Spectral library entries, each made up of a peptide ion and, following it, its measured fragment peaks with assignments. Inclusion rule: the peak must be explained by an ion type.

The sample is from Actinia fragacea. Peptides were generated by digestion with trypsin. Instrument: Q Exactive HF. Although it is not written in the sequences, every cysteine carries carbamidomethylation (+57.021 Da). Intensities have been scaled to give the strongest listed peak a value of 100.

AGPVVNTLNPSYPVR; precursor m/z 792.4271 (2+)
1) 101.071 (8) a2
2) 136.075 (15) Y immonium
3) 169.133 (37) PV-CO internal
4) 175.119 (30) y1
5) 197.128 (13) PV internal
6) 226.118 (25) b3
7) 254.149 (6) GPV internal
8) 296.196 (7) PVV internal
9) 297.191 (44) a4
10) 325.186 (28) b4
11) 371.239 (24) y3
12) 396.260 (15) a5
13) 424.255 (16) b5
14) 718.385 (67) y6
15) 832.428 (50) y7
16) 945.514 (35) y8
17) 1046.560 (34) y9
18) 1142.592 (6) y10-H2O
19) 1143.576 (13) y10-NH3
20) 1160.603 (100) y10
21) 1259.671 (55) y11
Confidence: 99%

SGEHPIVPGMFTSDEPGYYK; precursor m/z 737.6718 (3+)
1) 102.055 (13) E immonium
2) 104.053 (35) M immonium
3) 110.071 (21) H immonium
4) 120.081 (100) F immonium
5) 129.102 (30) y1-H2O
6) 130.086 (13) y1-NH3
7) 136.075 (61) Y immonium
8) 147.112 (32) y1
9) 155.081 (25) PG internal
10) 171.076 (8) TS-H2O internal
11) 189.086 (11) TS internal
12) 221.128 (9) FT-CO internal
13) 249.123 (7) FT internal
14) 254.149 (8) VPG internal
15) 286.121 (8) PGM internal
16) 310.175 (23) y2
17) 318.144 (12) PGY internal
18) 383.165 (8) a4
19) 411.161 (23) b4
20) 621.295 (18) b6
21) 627.311 (69) y5
22) 692.373 (9) a7
23) 720.363 (75) b7
24) 756.352 (17) y6
25) 871.379 (18) y7
26) 874.439 (41) b9
27) 958.410 (39) y8
28) 1005.479 (47) b10
29) 1059.457 (34) y9
30) 1152.548 (7) b11
31) 1206.525 (14) y10
Confidence: 99%

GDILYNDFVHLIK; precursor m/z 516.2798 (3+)
1) 110.071 (12) H immonium
2) 120.080 (14) F immonium
3) 129.102 (11) y1-H2O
4) 130.086 (11) y1-NH3
5) 136.075 (100) Y immonium
6) 145.060 (12) a2
7) 147.112 (21) y1
8) 173.055 (17) b2
9) 187.144 (9) y3^2+
10) 199.180 (18) IL-CO internal
11) 227.174 (5) IL internal
12) 230.076 (6) ND internal
13) 249.159 (35) LY-CO internal
14) 251.149 (11) HL internal
15) 258.144 (10) a3
16) 260.196 (9) y2
17) 277.154 (7) LY internal
18) 278.113 (8) YN internal
19) 286.139 (23) b3
20) 350.217 (5) VHL internal
21) 364.232 (5) HLI internal
22) 373.280 (8) y3
23) 377.144 (5) NDF internal
24) 393.138 (8) YND internal
25) 493.274 (5) y8^2+
26) 497.286 (4) FVHL internal
27) 499.226 (5) DFVH internal
28) 510.337 (19) y4
29) 566.291 (7) y9-NH3^2+
30) 574.804 (9) y9^2+
31) 609.407 (13) y5
32) 756.471 (15) y6
33) 871.499 (18) y7
34) 968.513 (6) y8-NH3
35) 985.545 (29) y8
36) 1148.602 (8) y9
Confidence: 99%

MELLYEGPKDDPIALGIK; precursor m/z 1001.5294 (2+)
1) 104.053 (9) M immonium
2) 129.102 (22) y1-H2O
3) 130.086 (16) y1-NH3
4) 136.075 (12) Y immonium
5) 147.112 (42) y1
6) 233.095 (11) a2
7) 242.149 (8) ALG internal
8) 243.134 (7) EL internal
9) 260.196 (14) y2
10) 261.089 (79) b2
11) 282.182 (7) PIA internal
12) 317.217 (54) y3
13) 356.217 (10) ELL internal
14) 374.173 (100) b3
15) 430.300 (27) y4
16) 459.262 (14) a4
17) 487.256 (32) b4
18) 501.337 (25) y5
19) 612.353 (11) y12^2+
20) 622.324 (6) a5
21) 650.323 (9) b5
22) 676.875 (8) y13^2+
23) 694.821 (6) b12^2+
24) 711.473 (87) y7
25) 758.404 (22) y14^2+
26) 786.880 (6) b14^2+
27) 814.948 (19) y15^2+
28) 826.500 (13) y8
29) 871.485 (18) y16^2+
30) 941.529 (9) y9
31) 1166.674 (28) y11
32) 1176.559 (6) b10
33) 1223.696 (66) y12
34) 1291.586 (43) b11
35) 1334.735 (7) y13-H2O
36) 1335.733 (7) y13-H2O isotope
37) 1352.740 (33) y13
38) 1515.798 (31) y14
39) 1572.757 (9) b14
40) 1628.888 (6) y15
41) 1742.863 (6) b16
Confidence: 99%

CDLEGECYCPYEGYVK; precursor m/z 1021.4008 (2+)
1) 129.102 (15) y1-H2O
2) 130.086 (7) y1-NH3
3) 133.043 (17) a1
4) 136.075 (10) Y immonium
5) 147.112 (9) y1
6) 243.133 (8) LE internal
7) 246.181 (8) y2
8) 276.064 (100) b2
9) 347.102 (8) GEC internal
10) 361.153 (14) a3
11) 389.147 (72) b3
12) 447.186 (7) PYEG internal
13) 466.265 (31) y4
14) 500.179 (7) b4-H2O
15) 518.190 (19) b4
16) 550.194 (5) CPYE internal
17) 595.305 (19) y5
18) 704.253 (6) b6
19) 855.422 (82) y7
20) 1012.390 (12) precursor-H2O^2+
21) 1015.456 (34) y8
22) 1178.515 (28) y9
23) 1321.517 (7) y10-NH3
24) 1338.547 (42) y10
25) 1524.605 (50) y12
26) 1653.641 (23) y13
Confidence: 99%